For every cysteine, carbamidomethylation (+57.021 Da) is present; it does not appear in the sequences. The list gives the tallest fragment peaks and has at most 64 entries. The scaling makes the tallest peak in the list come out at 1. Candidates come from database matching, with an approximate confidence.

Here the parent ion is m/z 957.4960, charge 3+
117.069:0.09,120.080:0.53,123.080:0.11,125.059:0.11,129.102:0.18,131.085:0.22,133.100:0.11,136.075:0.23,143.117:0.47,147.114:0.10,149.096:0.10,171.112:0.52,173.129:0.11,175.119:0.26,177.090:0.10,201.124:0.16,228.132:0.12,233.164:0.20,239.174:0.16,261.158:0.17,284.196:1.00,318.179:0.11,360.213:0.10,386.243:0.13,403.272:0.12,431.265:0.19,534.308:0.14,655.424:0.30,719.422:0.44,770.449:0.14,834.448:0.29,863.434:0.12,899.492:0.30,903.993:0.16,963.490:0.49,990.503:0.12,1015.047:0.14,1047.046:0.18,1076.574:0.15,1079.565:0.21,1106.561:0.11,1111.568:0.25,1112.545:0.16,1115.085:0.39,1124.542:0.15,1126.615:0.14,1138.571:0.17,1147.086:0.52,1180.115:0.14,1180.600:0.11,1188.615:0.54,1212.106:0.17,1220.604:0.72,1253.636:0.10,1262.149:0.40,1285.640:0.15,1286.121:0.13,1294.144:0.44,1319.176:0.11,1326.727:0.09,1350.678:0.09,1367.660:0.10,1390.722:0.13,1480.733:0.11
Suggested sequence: GLLFFAENGDRFISLNIEDGKLM(+15.99)VR (probable)
Molecular formula: C129H204N34O38S
Backbone bonds with an ion: 16 of 24
Protein match: Laminin subunit alpha-3 (LAMA3, Q16787)
Location: 2633-2657
Precursor neutral mass: 2869.466 Da
What each peak is: 175.119 [y1], 534.308 [y4], 719.422 [y6], 360.213 [y6^2+], 834.448 [y7], 963.490 [y8], 1076.574 [y9], 1390.722 [y12], 903.993 [y15^2+], 1047.046 [y18^2+], 1111.568 [y19^2+], 1147.086 [y20^2+], 1294.144 [y22^2+], 1350.678 [y23^2+], 171.112 [b2], 284.196 [b3], 431.265 [b4], 1220.604 [b11], 1367.660 [b12], 1480.733 [b13], 655.424 [y6-CH4SO], 770.449 [y7-CH4SO], 899.492 [y8-CH4SO], 1126.615 [y10-CH4SO], 1326.727 [y12-CH4SO], 1015.047 [y18-CH4SO^2+], 1079.565 [y19-CH4SO^2+], 1115.085 [y20-CH4SO^2+], 1138.571 [y20-NH3^2+], 1212.106 [y21-NH3^2+], 1262.149 [y22-CH4SO^2+], 1285.640 [y22-NH3^2+], 143.117 [a2], 403.272 [a4], 173.129 [internal IS-CO], 201.124 [internal IS], 228.132 [internal LN], 233.164 [internal LF-CO], 261.158 [internal LF], 120.080 [F immonium]

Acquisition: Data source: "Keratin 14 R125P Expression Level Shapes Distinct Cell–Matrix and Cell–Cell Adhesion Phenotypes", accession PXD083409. This sample is of Homo sapiens origin. Experimental condition: material: integrin adhesion complexes from keratinocytes; time: 72 h culture; extract: DTBP-crosslinked integrin adhesion complex isolation, in-gel trypsin digestion. Digestion enzyme: trypsin. Measured on Q Exactive HF.